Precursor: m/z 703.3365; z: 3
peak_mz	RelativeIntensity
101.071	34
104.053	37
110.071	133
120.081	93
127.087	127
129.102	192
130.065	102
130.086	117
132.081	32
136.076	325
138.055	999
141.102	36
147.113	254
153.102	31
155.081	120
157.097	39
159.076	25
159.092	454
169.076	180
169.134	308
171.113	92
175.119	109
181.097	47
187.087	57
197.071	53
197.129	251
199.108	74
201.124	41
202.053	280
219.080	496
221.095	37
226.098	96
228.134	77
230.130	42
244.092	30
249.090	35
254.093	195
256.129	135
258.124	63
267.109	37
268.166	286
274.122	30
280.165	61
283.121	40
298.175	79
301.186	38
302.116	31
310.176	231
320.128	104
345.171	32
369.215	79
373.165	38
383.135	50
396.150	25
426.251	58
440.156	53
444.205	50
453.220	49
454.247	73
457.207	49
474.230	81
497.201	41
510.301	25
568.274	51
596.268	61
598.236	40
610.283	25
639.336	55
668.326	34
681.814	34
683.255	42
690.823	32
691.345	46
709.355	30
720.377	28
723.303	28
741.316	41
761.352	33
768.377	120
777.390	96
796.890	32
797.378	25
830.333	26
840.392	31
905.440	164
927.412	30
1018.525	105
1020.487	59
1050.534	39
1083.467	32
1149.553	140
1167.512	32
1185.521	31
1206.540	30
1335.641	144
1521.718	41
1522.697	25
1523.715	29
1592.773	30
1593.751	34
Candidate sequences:
#1 AM(+15.99)TPVAWWMLHEETVYK (99%)
Formula: C98H142N22O26S2 | Theoretical neutral mass: 2106.9907 Da | Intensity explained: 46% | Cleavages seen: 12 of 16 | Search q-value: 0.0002 | Observed mass: 2106.988 Da
Matched peaks: y1 (147.113), y2 (310.176), y5 (639.336), y6 (768.377), y7 (905.440), y7++ (453.220), y8 (1018.525), y9 (1149.553), y10 (1335.641), y10++ (668.326), y11 (1521.718), y11++ (761.352), y12 (1592.773), y12++ (796.890), b2 (219.080), b3 (320.128), y1-H2O (129.102), y1-NH3 (130.086), b2-CH4SO (155.081), b3-CH4SO (256.129), b3-H2O (302.116), internal-PVA (268.166), internal-TPV-H2O (280.165), internal-TPV (298.175), internal-TPVA (369.215), internal-HEE (396.150), internal-AWW (444.205), internal-PVAW (454.247), internal-HEET (497.201), internal-WMLH (568.274), imm M (104.053), imm H (110.071), imm Y (136.076), imm W (159.092)

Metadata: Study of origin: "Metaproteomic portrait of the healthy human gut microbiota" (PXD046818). Proteolysis was carried out with trypsin. Mass spectrometer: orbitrap. Fragmentation method: HCD.